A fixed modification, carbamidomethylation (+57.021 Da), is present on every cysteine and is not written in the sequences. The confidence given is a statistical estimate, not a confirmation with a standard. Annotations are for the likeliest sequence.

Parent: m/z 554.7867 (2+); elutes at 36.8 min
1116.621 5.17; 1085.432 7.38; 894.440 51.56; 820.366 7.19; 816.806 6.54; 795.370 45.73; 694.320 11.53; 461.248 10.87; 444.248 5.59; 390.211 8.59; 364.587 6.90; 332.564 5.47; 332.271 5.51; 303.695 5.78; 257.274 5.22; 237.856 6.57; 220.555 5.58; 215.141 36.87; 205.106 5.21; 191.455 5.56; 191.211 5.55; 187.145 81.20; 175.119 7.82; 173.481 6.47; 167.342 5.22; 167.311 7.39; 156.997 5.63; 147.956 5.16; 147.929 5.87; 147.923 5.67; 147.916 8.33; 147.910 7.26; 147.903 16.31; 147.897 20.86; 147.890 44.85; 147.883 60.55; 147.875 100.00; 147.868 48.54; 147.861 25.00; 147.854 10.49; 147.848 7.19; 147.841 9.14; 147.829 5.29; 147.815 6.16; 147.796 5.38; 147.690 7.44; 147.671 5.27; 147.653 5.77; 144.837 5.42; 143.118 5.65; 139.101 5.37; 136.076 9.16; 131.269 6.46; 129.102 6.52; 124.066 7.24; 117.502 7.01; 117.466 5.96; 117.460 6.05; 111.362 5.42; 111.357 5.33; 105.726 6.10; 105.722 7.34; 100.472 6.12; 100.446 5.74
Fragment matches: 175.119 y1 +R, 694.320 y6, 795.370 y7 +T, 894.440 y8 +V, 215.141 b2 +TL, 187.145 a2
Assignment: TLVTSSMVDR (0.90)
Modified residues: none; Chemical formula: C45H81N13O17S; Precursor error: -0.5 ppm; Backbone bonds with an ion: 4 of 9; Species: Nitratidesulfovibrio vulgaris; Order taken from the database: T1-L2, S5-D9

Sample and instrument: Sample organism: Nitratidesulfovibrio vulgaris str. Hildenborough. Sample conditions: strain: Hildenborough DSM 644; material: whole cell pellet; treatment: no sulfamethoxazole; dose: 0 µM; medium: hydrogen, acetate, sulfate; time: day 31, late stationary phase; extract: tryptic digest of crude extract. Proteins were subjected to digestion with trypsin. Mass spectrometer: Orbitrap Fusion. Fragmentation method: HCD.